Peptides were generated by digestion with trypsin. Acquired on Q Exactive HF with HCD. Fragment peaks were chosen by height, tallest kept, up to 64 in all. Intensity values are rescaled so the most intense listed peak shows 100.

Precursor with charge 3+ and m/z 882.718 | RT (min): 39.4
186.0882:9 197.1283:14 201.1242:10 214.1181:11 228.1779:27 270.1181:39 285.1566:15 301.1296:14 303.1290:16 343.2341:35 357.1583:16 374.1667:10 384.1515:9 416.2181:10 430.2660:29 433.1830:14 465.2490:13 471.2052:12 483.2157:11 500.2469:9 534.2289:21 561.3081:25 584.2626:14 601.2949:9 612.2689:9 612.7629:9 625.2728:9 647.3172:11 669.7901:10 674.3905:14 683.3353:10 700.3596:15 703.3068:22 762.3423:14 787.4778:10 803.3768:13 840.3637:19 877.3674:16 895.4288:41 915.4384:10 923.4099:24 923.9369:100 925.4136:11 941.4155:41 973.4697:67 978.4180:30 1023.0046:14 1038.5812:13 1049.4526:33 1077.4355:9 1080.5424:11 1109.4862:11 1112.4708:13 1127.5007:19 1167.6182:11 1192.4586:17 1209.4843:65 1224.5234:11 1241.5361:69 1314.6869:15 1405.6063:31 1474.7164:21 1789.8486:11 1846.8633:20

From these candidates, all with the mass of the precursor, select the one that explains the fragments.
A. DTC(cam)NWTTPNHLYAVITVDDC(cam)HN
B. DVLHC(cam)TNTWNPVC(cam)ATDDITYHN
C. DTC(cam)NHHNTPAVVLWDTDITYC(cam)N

B; DVLHC(cam)TNTWNPVC(cam)ATDDITYHN.

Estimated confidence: 0.99
Peak identities: y2 270.1181, y3 433.1830, y4 534.2289, y5 647.3172, y6 762.3423, y7 877.3674, y8 978.4180, y9 1049.4526, y10 1209.4843, y12 1405.6063, y12++ 703.3068, b4 465.2490, b5 625.2728, b7 840.3637, b8 941.4155, b8++ 471.2052, b9 1127.5007, b10 1241.5361, y10-NH3 1192.4586, b8-H2O 923.4099, b9-H2O 1109.4862, b10-NH3 1224.5234, b10-H2O++ 612.2689, b10-NH3++ 612.7629, int(PV) 197.1283, int(WN) 301.1296, int(PVC(cam)) 357.1583